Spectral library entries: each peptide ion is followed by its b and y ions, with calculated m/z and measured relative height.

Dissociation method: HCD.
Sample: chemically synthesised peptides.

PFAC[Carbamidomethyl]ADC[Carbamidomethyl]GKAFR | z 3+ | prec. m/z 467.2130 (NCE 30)
175.12 113 y1
245.13 223 b2
316.17 63 b3
322.19 68 y2
369.69 296 y6²⁺
393.22 305 y3
427.20 62 y7²⁺
462.72 173 y8²⁺
476.20 71 b4
521.32 66 y4
542.74 820 y9²⁺
547.23 16 b5
578.26 999 y10²⁺
578.34 198 y5
651.79 593 y11²⁺
662.26 84 b6
738.37 311 y6
853.40 343 y7
924.44 505 y8
1084.47 196 y9
1155.50 16 y10

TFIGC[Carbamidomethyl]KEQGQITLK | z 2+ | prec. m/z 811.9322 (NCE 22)
147.11 180 y1
249.12 292 b2
361.24 339 y3
602.82 150 y10²⁺
631.33 517 y11²⁺
682.34 175 b12²⁺
687.87 999 y12²⁺
761.41 139 y13²⁺
1044.60 206 y9
1149.54 123 b10
1261.66 266 y11
1262.62 417 b11

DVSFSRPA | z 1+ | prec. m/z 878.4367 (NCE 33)
187.11 537 y2
215.10 150 b2
302.13 260 b3
343.21 55 y3
430.24 66 y4
449.20 62 b4
536.24 64 b5
577.31 180 y5
664.34 269 y6
692.34 690 b6
763.41 999 y7
789.39 51 b7

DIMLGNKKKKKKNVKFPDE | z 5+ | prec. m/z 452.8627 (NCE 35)
148.06 999 y1
229.12 318 b2
263.09 129 y2
360.14 388 y3
488.76 52 y8²⁺
496.97 11 y12³⁺
507.21 71 y4
539.67 31 y13³⁺
542.67 29 b14³⁺
552.81 27 y9²⁺
577.68 51 y14³⁺
585.37 389 b15³⁺
596.69 658 y15³⁺
616.85 29 y10²⁺
634.38 640 y16³⁺
634.39 640 b16³⁺
678.06 30 y17³⁺
680.90 43 y11²⁺
744.95 50 y12²⁺
809.00 16 y13²⁺
848.41 28 y7
877.55 29 b15²⁺
894.53 23 y15²⁺

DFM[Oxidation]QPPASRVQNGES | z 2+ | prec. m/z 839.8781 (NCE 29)
106.05 6 y1
263.10 65 b2
292.11 8 y3
406.16 19 y4
410.14 367 b3
522.76 33 y10²⁺
534.22 21 y5
538.20 122 b4
571.28 426 y11²⁺
635.25 21 b5
708.83 16 y13²⁺
782.36 11 y14²⁺
789.38 40 y7
803.34 20 b7
876.42 82 y8
947.45 33 y9
1044.51 255 y10
1046.47 24 b9
1141.56 999 y11
1145.54 31 b10
1269.62 71 y12
1273.60 38 b11
1387.64 10 b12
1416.65 10 y13

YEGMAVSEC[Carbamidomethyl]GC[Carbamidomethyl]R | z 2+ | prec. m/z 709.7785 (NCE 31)
175.12 151 y1
293.11 281 b2
350.13 508 b3
392.17 41 y3
552.20 235 y4
552.21 235 b5
681.24 134 y5
768.28 999 y6
867.34 553 y7
867.36 553 b8
938.38 702 y8
1069.42 100 y9
1126.44 796 y10
1255.49 77 y11